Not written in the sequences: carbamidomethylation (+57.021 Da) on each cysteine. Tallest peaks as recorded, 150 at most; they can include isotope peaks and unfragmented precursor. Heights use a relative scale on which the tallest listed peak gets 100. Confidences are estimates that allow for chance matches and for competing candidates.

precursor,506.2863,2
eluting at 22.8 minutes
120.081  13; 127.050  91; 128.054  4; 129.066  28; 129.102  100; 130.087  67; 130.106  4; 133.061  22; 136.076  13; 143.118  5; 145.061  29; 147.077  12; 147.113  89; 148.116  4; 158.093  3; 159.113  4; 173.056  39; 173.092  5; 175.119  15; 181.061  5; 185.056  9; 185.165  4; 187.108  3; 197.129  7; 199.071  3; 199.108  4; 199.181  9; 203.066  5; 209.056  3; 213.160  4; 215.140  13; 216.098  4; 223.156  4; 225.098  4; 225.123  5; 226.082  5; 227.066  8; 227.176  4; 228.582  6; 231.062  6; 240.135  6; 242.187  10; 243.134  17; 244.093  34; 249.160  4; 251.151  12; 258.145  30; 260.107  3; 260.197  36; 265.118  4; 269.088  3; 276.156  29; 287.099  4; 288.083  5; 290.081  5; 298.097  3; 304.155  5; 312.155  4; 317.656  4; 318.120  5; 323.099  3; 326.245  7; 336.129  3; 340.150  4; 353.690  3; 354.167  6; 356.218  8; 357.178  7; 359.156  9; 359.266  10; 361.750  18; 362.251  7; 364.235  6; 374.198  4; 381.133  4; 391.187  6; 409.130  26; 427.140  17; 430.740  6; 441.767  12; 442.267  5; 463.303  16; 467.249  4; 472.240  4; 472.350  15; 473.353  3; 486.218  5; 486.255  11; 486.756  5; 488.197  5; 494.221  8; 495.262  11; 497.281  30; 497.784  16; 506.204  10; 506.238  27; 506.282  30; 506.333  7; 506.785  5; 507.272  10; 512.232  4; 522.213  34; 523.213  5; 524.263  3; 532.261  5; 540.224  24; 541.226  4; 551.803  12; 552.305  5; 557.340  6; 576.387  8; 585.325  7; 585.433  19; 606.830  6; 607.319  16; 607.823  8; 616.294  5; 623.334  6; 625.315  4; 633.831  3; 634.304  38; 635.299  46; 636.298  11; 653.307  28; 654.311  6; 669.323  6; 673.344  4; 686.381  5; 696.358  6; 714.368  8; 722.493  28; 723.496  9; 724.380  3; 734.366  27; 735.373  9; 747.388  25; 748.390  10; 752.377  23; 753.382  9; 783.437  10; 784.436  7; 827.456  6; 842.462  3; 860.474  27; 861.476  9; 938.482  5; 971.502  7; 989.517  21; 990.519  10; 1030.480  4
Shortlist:
#1 ECHLLVLK: 99%
Chemical formula: C45H78N12O12S
Bonds covered: 7 of 7
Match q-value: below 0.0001
Organism: Homo sapiens
Order not shown by the fragments: none
Fragment matches: y1-H2O (129.102) | y1-NH3 (130.087) | y1-H2O isotope (130.106) | y1 (147.113) | y1 isotope (148.116) | y2-H2O (242.187) | y2 (260.197) | b2 (290.081) | internal LLV (326.245) | y3 (359.266) | y6^2+ (361.750) | y6^2+ isotope (362.251) | internal HLL (364.235) | b3-H2O (409.130) | b3 (427.140) | y7^2+ (441.767) | y7^2+ isotope (442.267) | internal HLLV (463.303) | y4 (472.350) | y4 isotope (473.353) | p-H2O^2+ (497.281) | p-H2O^2+ isotope (497.784) | a4 (512.232) | b4-H2O (522.213) | b4-H2O isotope (523.213) | internal CHLL (524.263) | b4 (540.224) | b4 isotope (541.226) | y5 (585.433) | a5 (625.315) | b5-H2O (635.299) | b5-H2O isotope (636.298) | b5 (653.307) | b5 isotope (654.311) | y6 (722.493) | y6 isotope (723.496) | a6 (724.380) | b6-H2O (734.366) | b6-H2O isotope (735.373) | b6 (752.377) | b6 isotope (753.382)

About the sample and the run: The sample was taken from Homo sapiens. Enzyme: trypsin. MS2 spectra: HCD, acquired on Orbitrap Exploris 480.